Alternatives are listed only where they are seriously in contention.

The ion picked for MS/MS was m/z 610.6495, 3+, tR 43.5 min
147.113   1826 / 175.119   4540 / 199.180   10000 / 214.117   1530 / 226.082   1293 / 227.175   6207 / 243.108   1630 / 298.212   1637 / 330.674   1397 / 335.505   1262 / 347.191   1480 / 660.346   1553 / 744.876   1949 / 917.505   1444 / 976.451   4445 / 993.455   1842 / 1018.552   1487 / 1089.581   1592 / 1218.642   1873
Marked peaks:
744.876  y14^2+
1218.642  y11
147.113  y1
1089.581  y10
214.117  b2
1018.552  y9
347.191  y3
917.505  y8
Suggested sequence: VNQAAQEATAIRTEAEK
Est. probability: 99%
Chemical formula: C75H128N24O29
Calculated monoisotopic mass: 1828.9279 Da
Mass error: -0.7 ppm
Residues the ladder does not order: V1-N2, A4-Q6, A10-E14, A15-E16

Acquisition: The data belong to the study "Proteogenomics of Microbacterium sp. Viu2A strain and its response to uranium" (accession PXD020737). Sample from Microbacterium sp. The sample: strain: Viu2A. The digest was prepared with trypsin. The instrument in this experiment was Q Exactive HF.